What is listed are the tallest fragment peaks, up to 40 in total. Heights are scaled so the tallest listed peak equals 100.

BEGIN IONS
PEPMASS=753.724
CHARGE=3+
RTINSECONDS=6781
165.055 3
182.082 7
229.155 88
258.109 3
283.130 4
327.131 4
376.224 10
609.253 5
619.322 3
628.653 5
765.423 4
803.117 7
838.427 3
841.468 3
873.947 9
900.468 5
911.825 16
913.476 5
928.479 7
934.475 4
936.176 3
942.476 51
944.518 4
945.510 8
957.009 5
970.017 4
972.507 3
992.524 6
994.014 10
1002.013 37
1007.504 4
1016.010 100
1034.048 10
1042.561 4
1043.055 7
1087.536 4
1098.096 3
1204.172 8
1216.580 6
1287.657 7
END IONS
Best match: SSTAITRQVVEN(+0.98)MTRAHFPL
Reliability: 0.99
Mods: deamidation on N12
Explained intensity: 69%
Bonds covered: 13 of 19
Protein: Lysosomal alpha-glucosidase (GAA, P10253)
Protein positions: 379-398
Residues the ladder does not order: T6-V9, T14-R15, P19-L20
Peak identities:
229.155 y2
376.224 y3
841.468 y7
972.507 y8
1087.536 y9
1216.580 y10
900.468 y15(2+)
957.009 y16(2+)
992.524 y17(2+)
1043.055 y18(2+)
944.518 b9
1287.657 b12
838.427 b15(2+)
873.947 b16(2+)
942.476 b17(2+)
1016.010 b18(2+)
1034.048 y18-H2O(2+)
258.109 b3-H2O
1007.504 b18-NH3(2+)

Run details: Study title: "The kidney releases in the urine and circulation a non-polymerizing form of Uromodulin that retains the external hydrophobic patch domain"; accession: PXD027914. Material from Homo sapiens was analysed. Conditions of this sample: method: Orbitrap Fusion Lumos, chymotrypsin digest, EThcD. Protease used: chymotrypsin. Spectra were acquired by HCD fragmentation.